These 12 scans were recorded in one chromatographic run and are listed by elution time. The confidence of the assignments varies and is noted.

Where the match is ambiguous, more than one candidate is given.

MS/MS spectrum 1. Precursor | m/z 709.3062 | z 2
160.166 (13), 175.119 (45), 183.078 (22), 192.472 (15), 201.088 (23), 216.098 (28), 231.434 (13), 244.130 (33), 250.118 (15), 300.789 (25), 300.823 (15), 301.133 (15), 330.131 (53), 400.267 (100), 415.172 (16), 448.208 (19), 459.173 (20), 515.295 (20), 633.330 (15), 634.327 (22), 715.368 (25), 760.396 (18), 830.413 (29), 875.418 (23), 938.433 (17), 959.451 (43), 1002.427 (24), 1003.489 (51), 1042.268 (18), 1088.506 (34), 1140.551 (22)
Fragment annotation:
  175.12 y1+
  400.27 y3+
  515.30 y4+
  715.37 y6+
  830.41 y7+
  959.45 y8+
  1088.51 y9+
  201.09 b2+
  330.13 b3+
  459.17 b4+
  183.08 b2-H2O+
Match: (fo)-TAEEEDEADPKR
Certainty: strong, 85%
Competing matches: none of these [very weak, 15%]
Matched intensity: 50% | Protein: Parathymosin (Ptms, P04550)

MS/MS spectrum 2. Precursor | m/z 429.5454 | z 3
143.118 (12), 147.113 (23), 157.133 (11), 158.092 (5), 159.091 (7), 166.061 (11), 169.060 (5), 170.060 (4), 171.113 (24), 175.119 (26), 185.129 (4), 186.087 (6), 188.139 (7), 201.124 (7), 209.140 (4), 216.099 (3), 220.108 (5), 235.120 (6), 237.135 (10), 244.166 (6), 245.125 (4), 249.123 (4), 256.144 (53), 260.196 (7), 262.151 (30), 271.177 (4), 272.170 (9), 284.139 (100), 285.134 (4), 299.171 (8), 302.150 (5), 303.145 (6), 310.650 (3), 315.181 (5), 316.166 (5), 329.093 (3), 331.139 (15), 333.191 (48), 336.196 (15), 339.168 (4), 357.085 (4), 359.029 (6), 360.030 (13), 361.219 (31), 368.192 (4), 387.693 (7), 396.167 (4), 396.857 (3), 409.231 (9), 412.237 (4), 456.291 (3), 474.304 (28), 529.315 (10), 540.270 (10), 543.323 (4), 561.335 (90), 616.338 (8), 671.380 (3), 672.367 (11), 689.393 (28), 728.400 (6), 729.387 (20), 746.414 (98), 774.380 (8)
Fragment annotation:
  175.12 y1+
  272.17 y2+
  409.23 y3+
  540.27 y4+
  339.17 y5++
  774.38 y6+
  387.69 y6++
  237.14 b2+
  158.09 y1-NH3+
  209.14 a2+
Match: VHFEPHMHPR
Certainty: strong, 90%
Matched intensity: 10%

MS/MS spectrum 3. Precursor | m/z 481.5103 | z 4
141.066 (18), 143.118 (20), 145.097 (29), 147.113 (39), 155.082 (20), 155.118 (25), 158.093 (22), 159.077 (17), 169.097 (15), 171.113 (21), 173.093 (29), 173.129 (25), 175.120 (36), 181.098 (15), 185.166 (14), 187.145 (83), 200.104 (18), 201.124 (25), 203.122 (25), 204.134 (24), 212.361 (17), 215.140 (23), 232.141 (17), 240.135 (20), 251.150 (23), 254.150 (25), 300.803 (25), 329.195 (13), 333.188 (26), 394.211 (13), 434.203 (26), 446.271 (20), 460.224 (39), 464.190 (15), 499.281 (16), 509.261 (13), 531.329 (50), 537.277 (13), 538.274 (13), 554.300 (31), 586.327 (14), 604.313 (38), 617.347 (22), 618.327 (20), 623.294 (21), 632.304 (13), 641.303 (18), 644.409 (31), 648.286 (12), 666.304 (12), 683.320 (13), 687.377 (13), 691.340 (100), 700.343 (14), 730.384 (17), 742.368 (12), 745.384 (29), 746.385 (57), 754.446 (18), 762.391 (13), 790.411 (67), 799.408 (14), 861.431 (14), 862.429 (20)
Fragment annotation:
  147.11 y1+
  204.13 y2+
  531.33 y5+
  644.41 y6+
  537.28 b5+
  700.34 b6+
  799.41 b7+
  554.30 y11-NH3++
  683.32 b6-NH3+
  158.09 a2+
Match: NAIHTYVQAGSHIAAK(cam)GK
Certainty: very weak, 35%
Competing matches: none of these [moderate, 65%]

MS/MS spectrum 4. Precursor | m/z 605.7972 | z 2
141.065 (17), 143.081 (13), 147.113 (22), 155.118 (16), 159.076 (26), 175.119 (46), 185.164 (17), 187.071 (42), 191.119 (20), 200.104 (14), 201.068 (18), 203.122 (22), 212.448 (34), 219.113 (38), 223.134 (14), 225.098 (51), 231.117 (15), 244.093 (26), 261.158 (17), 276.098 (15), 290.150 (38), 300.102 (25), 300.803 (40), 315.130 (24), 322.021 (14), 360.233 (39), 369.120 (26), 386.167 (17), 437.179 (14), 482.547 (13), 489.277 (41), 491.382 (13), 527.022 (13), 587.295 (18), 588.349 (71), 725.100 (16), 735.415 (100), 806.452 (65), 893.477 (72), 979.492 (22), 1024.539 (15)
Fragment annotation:
  175.12 y1+
  360.23 y2+
  489.28 y3+
  588.35 y4+
  735.42 y5+
  806.45 y6+
  893.48 y7+
  187.07 b2+
  300.10 b3-H2O+
  159.08 a2+
  191.12 int AF-CO
  219.11 int AF
Match: EGMSAFVEK(cam)R
Certainty: moderate, 75%
Competing matches: none of these [very weak, 25%]

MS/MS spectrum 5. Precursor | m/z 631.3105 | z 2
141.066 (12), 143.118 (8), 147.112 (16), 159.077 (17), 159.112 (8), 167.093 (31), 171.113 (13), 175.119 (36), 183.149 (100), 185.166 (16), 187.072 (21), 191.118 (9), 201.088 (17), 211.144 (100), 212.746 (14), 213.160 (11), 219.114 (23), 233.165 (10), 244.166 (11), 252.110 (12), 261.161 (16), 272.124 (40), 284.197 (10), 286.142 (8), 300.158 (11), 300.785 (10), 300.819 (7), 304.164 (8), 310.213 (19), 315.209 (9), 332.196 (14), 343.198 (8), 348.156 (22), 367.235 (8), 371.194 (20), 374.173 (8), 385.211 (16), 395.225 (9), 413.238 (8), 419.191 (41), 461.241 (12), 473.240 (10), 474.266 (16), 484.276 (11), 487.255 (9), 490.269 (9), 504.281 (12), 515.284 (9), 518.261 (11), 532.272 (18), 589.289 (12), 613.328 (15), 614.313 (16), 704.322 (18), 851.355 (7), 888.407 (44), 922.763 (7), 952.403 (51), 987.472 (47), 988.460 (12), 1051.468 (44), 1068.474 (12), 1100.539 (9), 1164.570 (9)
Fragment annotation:
  175.12 y1+
  304.16 y2+
  474.27 y4+
  589.29 y5+
  704.32 y6+
  851.36 y7+
  952.40 y8+
  1051.47 y9+
  1164.57 y10+
  211.14 b2+
  310.21 b3+
  286.14 y5-H2O++
  888.41 y8-CH4SO+
  987.47 y9-CH4SO+
  183.15 a2+
  300.16 int AVE
  348.16 int VTM(ox)
  461.24 int LVTM(ox)
Match: PLVTM(ox)DDAVER
Certainty: very strong, 99%
Matched intensity: 47% | Protein: Sterol-4-alpha-carboxylate 3-dehydrogenase, decarboxylating (Nsdhl, Q5PPL3)

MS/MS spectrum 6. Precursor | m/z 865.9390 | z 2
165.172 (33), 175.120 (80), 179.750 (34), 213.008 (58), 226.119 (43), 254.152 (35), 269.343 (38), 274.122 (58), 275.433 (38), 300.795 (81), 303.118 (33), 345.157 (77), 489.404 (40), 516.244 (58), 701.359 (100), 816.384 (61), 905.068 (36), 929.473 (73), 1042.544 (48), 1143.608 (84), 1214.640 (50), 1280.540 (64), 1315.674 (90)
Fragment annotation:
  175.12 y1+
  516.24 y4+
  701.36 y5+
  816.38 y6+
  929.47 y7+
  1042.54 y8+
  1143.61 y9+
  1214.64 y10+
  1315.67 y11+
  274.12 b2+
  345.16 b3+
Match: LC(cam)AATATILDK(cam)PEDR
Certainty: moderate, 75%
Competing matches: none of these [very weak, 25%]

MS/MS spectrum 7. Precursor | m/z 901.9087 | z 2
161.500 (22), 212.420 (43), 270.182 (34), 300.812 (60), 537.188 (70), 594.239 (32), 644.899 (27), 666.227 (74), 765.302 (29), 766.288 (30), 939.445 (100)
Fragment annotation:
  939.45 y8+
  270.18 b3+
  537.19 b5+
  666.23 b6+
  765.30 b7+
Match: VGLVDEVVPEDQVHSK with an iron(III) ion in place of three protons (+52.911 Da) (unlocalised)
Certainty: weak, 40%
Competing matches: none of these [weak, 60%]

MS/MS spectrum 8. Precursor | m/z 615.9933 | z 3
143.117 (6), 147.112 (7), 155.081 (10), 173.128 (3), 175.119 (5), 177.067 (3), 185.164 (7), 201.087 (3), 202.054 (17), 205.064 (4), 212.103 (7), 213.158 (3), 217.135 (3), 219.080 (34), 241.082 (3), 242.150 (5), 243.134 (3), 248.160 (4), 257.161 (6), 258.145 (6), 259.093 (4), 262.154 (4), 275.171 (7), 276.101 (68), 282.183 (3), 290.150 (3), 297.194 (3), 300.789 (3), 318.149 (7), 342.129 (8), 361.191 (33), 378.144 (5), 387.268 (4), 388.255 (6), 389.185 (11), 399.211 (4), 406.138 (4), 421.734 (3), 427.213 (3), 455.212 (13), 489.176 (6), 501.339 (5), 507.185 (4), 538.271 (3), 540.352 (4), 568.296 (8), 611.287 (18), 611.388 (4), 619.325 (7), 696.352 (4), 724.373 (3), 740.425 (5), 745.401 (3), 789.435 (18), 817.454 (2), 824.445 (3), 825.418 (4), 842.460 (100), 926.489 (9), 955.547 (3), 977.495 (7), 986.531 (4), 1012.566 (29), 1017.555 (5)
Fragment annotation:
  147.11 y1+
  248.16 y2+
  619.33 y5+
  789.44 y7+
  977.50 y9+
  540.35 b6+
  611.39 b7+
  740.43 b8+
  926.49 b10+
  282.18 b3-NH3+
  297.19 b7-H2O++
Match: KVAGALAEEGMGLEEITK
Certainty: strong, 90%
Matched intensity: 12% | Protein: Triokinase/FMN cyclase (Tkfc, Q4KLZ6)

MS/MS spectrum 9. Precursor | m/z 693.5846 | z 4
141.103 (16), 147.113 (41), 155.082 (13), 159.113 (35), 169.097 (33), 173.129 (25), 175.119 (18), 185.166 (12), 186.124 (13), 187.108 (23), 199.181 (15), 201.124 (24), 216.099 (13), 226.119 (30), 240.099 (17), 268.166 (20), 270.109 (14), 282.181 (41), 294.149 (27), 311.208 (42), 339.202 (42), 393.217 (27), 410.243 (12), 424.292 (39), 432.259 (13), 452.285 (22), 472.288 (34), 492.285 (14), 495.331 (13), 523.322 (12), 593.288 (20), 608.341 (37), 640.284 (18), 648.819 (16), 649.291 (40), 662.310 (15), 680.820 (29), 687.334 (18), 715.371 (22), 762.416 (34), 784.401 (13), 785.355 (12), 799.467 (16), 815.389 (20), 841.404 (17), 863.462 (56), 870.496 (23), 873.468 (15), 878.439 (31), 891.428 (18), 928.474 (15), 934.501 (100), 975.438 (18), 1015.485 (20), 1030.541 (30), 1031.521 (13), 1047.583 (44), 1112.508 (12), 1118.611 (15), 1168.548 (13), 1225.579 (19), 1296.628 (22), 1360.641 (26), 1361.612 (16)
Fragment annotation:
  175.12 y1+
  472.29 y4+
  715.37 y6+
  878.44 y7+
  1015.49 y8+
  1360.64 y11+
  680.82 y11++
  891.43 y23+++
  187.11 b2+
  975.44 b9+
  1112.51 b10+
  1296.63 y11-CH4SO+
  648.82 y11-CH4SO++
  169.10 b2-H2O+
  226.12 b3-H2O+
  159.11 a2+
  270.11 int GPD
Match: VSGPDDYLQHSIVPTM(ox)HYQDSLPR
Certainty: strong, 85%
Competing matches: none of these [very weak, 15%]
Matched intensity: 26% | Protein: Carnitine O-palmitoyltransferase 2, mitochondrial (Cpt2, P18886)

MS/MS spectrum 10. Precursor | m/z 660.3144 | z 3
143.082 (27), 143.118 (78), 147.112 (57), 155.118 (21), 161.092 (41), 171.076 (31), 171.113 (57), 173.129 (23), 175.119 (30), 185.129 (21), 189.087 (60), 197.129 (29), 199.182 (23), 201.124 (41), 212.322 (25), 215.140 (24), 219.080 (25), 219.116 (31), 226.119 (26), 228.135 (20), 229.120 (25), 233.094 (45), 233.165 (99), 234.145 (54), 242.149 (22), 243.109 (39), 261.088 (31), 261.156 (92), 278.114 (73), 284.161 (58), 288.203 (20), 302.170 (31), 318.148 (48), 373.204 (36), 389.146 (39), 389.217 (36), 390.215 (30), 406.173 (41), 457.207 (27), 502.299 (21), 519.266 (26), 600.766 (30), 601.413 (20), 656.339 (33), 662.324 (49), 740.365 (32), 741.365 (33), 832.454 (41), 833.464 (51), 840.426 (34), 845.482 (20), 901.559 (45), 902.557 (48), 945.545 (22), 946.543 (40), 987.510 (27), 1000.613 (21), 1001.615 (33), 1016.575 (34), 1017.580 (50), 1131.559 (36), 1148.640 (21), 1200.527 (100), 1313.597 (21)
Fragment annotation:
  147.11 y1+
  234.15 y2+
  656.34 y6+
  1200.53 y10+
  600.77 y10++
  1313.60 y11+
  278.11 b2+
  406.17 b3+
  261.09 b2-NH3+
  389.15 b3-NH3+
  389.22 int QLF
  502.30 int QLFI
Match: YNQLFIN(deam)NEWHDAVSK
Certainty: weak, 50%
Competing matches: YNQLFINN(deam)EWHDAVSK [weak, 45%]
Same sequence; the site is what is uncertain.
Protein: Aldehyde dehydrogenase X, mitochondrial (Aldh1b1, Q66HF8)

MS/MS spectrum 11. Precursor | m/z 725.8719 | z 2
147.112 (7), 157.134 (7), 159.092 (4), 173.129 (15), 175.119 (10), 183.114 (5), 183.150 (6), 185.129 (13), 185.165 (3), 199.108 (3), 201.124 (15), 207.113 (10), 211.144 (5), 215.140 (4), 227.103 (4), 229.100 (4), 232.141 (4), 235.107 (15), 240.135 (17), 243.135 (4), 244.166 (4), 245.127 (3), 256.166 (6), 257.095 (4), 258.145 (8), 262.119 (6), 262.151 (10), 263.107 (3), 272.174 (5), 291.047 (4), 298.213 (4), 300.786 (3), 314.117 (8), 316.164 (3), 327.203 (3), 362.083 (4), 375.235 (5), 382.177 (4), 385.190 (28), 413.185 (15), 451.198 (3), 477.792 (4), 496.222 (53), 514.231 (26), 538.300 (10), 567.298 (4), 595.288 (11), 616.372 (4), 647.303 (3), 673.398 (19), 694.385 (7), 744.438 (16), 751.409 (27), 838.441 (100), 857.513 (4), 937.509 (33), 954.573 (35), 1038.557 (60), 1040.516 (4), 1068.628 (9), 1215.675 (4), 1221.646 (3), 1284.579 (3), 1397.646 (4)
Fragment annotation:
  175.12 y1+
  262.15 y2+
  375.24 y3+
  538.30 y4+
  694.39 y6+
  751.41 y7+
  838.44 y8+
  937.51 y9+
  1038.56 y10+
  257.10 b2+
  314.12 b3+
  413.19 b4+
  514.23 b5+
  245.13 y2-NH3+
  496.22 b5-H2O+
  595.29 b6-H2O+
  229.10 a2+
  385.19 a4+
  173.13 int VT-CO
  183.11 int VT-H2O
  201.12 int VT
  240.14 int GVT-H2O
  258.15 int GVT
Match: C(pyrocam)LGVTVSGGVYISR
Certainty: moderate, 75%
Competing matches: none of these [very weak, 25%]

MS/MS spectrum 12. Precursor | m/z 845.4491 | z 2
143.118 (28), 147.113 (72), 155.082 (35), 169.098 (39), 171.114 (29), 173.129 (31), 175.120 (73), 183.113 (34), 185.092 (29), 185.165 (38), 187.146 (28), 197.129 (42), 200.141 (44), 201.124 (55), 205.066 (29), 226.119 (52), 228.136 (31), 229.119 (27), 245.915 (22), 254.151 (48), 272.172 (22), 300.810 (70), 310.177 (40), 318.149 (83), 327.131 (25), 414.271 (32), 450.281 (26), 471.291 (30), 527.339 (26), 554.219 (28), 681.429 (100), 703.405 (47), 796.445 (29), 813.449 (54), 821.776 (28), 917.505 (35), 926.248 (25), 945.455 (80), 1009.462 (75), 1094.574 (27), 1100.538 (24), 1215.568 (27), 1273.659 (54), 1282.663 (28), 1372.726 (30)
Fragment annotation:
  147.11 y1+
  414.27 y4+
  471.29 y5+
  681.43 y7+
  796.45 y8+
  1273.66 y12+
  1372.73 y13+
  205.07 b2+
  318.15 b3+
  554.22 b5+
  1009.46 b9+
  254.15 b3-CH4SO+
  813.45 parent-CH4SO++
Match: M(ox)GLVDQLVDPLGPGIK with a sodium ion in place of a proton (+21.982 Da); the site is not settled
Certainty: strong, 90%
Protein: Trifunctional enzyme subunit alpha, mitochondrial (Hadha, Q64428)

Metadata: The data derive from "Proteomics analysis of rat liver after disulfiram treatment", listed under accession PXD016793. Species: Rattus norvegicus. Conditions of this sample: strain: Sprague-Dawley; material: liver; treatment: none (standard diet alone); dose: 0 mg/kg body weight; medium: standard diet; time: 12 weeks. Digestion protease: trypsin. Recorded with HCD fragmentation (instrument: Q Exactive).